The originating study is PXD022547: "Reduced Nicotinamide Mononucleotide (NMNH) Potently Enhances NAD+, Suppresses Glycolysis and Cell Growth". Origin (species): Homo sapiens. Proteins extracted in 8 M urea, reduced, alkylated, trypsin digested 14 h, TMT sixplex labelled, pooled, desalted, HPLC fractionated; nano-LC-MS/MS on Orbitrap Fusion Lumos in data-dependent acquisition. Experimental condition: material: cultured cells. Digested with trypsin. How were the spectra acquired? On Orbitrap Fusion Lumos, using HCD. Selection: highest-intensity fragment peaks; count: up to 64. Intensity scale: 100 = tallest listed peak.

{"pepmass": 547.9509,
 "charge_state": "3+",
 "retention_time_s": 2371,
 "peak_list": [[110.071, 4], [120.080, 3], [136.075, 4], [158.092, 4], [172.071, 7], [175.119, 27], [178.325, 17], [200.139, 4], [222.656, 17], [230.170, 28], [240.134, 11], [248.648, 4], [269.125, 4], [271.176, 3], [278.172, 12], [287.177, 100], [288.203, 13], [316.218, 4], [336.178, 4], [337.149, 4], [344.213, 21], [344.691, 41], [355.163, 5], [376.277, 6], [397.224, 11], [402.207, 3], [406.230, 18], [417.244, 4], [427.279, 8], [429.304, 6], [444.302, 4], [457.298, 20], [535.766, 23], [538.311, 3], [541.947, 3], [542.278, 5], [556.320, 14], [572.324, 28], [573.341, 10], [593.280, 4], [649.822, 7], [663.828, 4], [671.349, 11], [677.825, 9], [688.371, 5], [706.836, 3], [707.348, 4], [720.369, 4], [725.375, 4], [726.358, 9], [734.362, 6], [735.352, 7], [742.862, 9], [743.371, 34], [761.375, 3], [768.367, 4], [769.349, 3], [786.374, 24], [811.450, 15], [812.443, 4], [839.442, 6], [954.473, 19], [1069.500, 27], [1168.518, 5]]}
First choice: [+229.1629]-NLDD[-18.0106]GIDDERLR
Confidence in the match: high
Formula: C65[13C]4H113N20[15N]O25
Theoretical neutral mass: 1640.8321 Da
Precursor error: -0.7 ppm
Neutral mass: 1640.831 Da
Assignments: 158.092 is y1-NH3; 175.119 is y1; 222.656 is y3++; 230.170 is intact tag; 271.176 is y2-NH3; 278.172 is y4-H2O++; 287.177 is y4++; 288.203 is y2; 316.218 is a1; 336.178 is y5-NH3++; 344.213 is b1; 344.691 is y5++; 402.207 is y6++; 427.279 is y3-NH3; 429.304 is a2; 444.302 is y3; 457.298 is b2; 535.766 is y9++; 541.947 is precursor-H2O+++; 542.278 is precursor-NH3+++; 556.320 is y4-NH3; 572.324 is b3; 573.341 is y4; 593.280 is y10++; 649.822 is y11++; 671.349 is y5-NH3; 677.825 is b10++; 688.371 is y5; 726.358 is b5; 734.362 is b11++; 786.374 is y6-NH3; 811.450 is a6; 839.442 is b6; 954.473 is b7; 1069.500 is b8; 1168.518 is y10-NH3